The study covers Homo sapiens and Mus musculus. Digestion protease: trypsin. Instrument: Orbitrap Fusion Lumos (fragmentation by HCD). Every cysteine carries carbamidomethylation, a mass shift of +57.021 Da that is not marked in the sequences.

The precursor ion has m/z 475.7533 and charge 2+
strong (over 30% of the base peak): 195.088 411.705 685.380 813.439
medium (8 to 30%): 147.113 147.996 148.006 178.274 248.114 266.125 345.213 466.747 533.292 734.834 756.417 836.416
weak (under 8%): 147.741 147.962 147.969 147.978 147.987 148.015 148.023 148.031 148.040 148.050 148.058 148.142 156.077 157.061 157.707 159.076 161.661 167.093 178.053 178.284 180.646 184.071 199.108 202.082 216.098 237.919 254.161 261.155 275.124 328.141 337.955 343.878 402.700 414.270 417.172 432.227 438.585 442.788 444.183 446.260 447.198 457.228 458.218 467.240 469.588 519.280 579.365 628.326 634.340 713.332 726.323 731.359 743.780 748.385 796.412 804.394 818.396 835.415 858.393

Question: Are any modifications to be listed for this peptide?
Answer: The answer is no.

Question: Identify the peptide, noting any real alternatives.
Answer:
1) HGAPRPGMK (confident)

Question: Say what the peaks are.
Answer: {"y1": 147.11, "y4": 432.23, "y6": 685.38, "y7": 756.42, "y8": 813.44, "b2": 195.09, "b3": 266.13, "b5": 519.28, "b8": 804.39, "b8²⁺": 402.70, "y8-NH3": 796.41, "b3-H2O": 248.11, "a2": 167.09, "precursor-H2O²⁺": 466.75, "precursor-NH3²⁺": 467.24, "internal-PR": 254.16}

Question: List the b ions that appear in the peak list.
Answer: b2, b3, b5 and b8.

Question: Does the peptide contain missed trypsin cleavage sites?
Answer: None were missed.